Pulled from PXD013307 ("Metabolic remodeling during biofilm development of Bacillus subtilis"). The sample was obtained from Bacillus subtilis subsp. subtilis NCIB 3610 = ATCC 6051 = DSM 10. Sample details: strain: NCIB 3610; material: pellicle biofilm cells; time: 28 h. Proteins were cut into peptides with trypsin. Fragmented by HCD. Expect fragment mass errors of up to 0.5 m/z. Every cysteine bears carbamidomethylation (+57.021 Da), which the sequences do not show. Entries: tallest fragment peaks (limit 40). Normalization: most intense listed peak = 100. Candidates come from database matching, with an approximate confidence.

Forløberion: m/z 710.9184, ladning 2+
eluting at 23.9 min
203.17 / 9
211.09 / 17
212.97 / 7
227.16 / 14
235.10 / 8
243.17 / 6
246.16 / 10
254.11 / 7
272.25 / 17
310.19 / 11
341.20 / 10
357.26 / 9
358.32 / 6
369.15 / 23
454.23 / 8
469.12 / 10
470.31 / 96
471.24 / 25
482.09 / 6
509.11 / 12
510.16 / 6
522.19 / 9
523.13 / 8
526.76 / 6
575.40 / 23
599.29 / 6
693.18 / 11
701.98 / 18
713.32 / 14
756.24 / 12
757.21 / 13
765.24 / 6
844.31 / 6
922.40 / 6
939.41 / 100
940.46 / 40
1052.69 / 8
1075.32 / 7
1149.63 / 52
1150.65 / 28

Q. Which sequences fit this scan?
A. SALPIPENKPAKR
Confidence: 99%

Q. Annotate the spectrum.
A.
m/z 471.24: y4
m/z 599.29: y5
m/z 713.32: y6
m/z 939.41: y8
m/z 470.31: y8++
m/z 1052.69: y9
m/z 526.76: y9++
m/z 1149.63: y10
m/z 575.40: y10++
m/z 272.25: b3
m/z 369.15: b4
m/z 254.11: b3-H2O
m/z 341.20: a4
m/z 357.26: y6++ or y3-NH3
m/z 701.98: precursor-H2O++
m/z 940.46: y8 isotope
m/z 1150.65: y10 isotope

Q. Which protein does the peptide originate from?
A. Plipastatin synthase subunit E (ppsE, O31827), residues 958 to 970.

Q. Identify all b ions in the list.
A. b3 and b4.